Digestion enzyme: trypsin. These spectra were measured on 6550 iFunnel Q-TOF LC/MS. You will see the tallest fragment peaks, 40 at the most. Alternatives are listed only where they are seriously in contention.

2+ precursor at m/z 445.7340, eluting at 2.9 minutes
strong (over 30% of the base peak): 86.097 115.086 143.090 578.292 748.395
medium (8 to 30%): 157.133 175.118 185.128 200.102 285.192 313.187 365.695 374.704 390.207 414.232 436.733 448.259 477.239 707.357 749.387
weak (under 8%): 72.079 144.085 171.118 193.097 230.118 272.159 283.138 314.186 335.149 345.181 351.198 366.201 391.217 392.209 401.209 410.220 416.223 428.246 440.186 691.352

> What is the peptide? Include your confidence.
#1 AAGLTSGSAR (prob. 99%)

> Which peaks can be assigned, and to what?
578.292 (y6), 748.395 (y8), 115.086 (a2), 86.097 (imm. L/I), 285.192 (a4), 477.239 (y5), 200.102 (b3), 436.733 (prec-H2O++), 313.187 (b4), 390.207 (y4), 365.695 (y8-H2O++), 414.232 (b5), 175.118 (y1), 374.704 (y8++), 410.220 (y9++), 401.209 (y9-H2O++), 230.118 (y5-H2O++), 272.159 (GLT internal)

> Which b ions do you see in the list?
b3, b4 and b5.